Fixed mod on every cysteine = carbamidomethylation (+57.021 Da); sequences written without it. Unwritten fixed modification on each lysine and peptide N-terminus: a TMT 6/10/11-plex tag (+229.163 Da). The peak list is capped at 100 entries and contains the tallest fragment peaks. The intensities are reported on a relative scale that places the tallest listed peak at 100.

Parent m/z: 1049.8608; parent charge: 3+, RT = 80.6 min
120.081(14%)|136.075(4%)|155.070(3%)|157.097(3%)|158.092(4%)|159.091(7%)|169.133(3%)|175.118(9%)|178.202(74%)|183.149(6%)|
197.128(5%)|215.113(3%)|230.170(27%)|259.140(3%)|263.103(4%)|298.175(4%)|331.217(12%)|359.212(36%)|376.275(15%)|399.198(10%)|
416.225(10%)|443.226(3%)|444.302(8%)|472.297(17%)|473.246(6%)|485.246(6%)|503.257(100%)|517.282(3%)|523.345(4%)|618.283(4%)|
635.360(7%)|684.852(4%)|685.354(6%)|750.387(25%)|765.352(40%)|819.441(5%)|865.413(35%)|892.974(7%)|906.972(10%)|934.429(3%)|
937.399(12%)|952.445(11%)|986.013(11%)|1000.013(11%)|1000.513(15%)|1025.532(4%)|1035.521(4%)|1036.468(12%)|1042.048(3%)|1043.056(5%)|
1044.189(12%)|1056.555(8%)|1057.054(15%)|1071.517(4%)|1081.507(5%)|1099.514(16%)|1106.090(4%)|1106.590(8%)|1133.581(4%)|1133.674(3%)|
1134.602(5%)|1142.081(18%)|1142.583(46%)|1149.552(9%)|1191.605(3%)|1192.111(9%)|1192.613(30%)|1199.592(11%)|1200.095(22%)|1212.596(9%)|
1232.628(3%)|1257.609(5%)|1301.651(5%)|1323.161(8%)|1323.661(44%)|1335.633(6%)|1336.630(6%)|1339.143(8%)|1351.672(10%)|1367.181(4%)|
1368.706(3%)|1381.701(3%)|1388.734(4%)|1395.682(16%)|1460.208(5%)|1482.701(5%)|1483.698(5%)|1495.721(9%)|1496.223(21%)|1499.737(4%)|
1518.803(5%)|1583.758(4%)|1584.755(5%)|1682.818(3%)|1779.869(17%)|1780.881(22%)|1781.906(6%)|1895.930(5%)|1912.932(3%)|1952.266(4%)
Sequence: EIYDDSFIRPVTFWIVGDFDSPSGR 99%
PTMs: only the fixed ones | Formula: C143[13C]4H212N33[15N]O43 | Precursor error: +1.7 ppm | Explained intensity: 69% | From protein: UDP-glucose:glycoprotein glucosyltransferase 1 (Uggt1, Q6P5E4) | Position in protein: 751-775 | Protein's organism: Mus musculus | Neutral mass: 3146.561 Da | Stretches of unproven order: P22-G24
What each peak is: 175.12 [y1], 416.23 [y4], 503.26 [y5], 618.28 [y6], 765.35 [y7], 937.40 [y9], 1036.47 [y10], 1149.55 [y11], 1335.63 [y12], 1482.70 [y13], 1583.76 [y14], 1682.82 [y15], 1779.87 [y16], 1142.08 [y20^2], 1199.59 [y21^2], 359.21 [b1], 472.30 [b2], 635.36 [b3], 750.39 [b4], 865.41 [b5], 952.45 [b6], 1099.51 [b7], 1212.60 [b8], 1368.71 [b9], 684.85 [b9^2], 906.97 [b13^2], 1000.01 [b14^2], 1056.56 [b15^2], 1106.09 [b16^2], 1134.60 [b17^2], 1192.11 [b18^2], 1323.16 [b20^2], 158.09 [y1-NH3], 215.11 [y2-NH3], 399.20 [y4-NH3], 485.25 [y5-H2O], 934.43 [b6-H2O], 1081.51 [b7-H2O], 1351.67 [b9-NH3], 331.22 [a1], 444.30 [a2], 1071.52 [a7], 1044.19 [prec-NH3^3], 157.10 [internal VG], 169.13 [internal PV-CO], 197.13 [internal PV], 263.10 [internal DF], 298.18 [internal PVT], 120.08 [imm F], 136.08 [imm Y], 159.09 [imm W], 230.17 [tag ion], 685.35 [b9^2 13C], 1000.51 [b14^2 13C], 1057.05 [b15^2 13C], 1106.59 [b16^2 13C], 1142.58 [y20^2 13C], 1200.10 [y21^2 13C], 1336.63 [y12 13C], 1483.70 [y13 13C], 1584.76 [y14 13C], 1780.88 [y16 13C]

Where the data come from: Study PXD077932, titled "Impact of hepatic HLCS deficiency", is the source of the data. The biological source of the sample is Mus musculus. Conditions of this sample: run type: fraction series; material: liver; genotype: Hlcs floxed; time: 24 h fasted; tmt mix: eGFP-injected control and iCre-injected Hlcs liver knockout; fraction: 9. Cleavage enzyme: trypsin. The mass spectrometer used was Orbitrap Fusion Lumos, with HCD as the fragmentation method.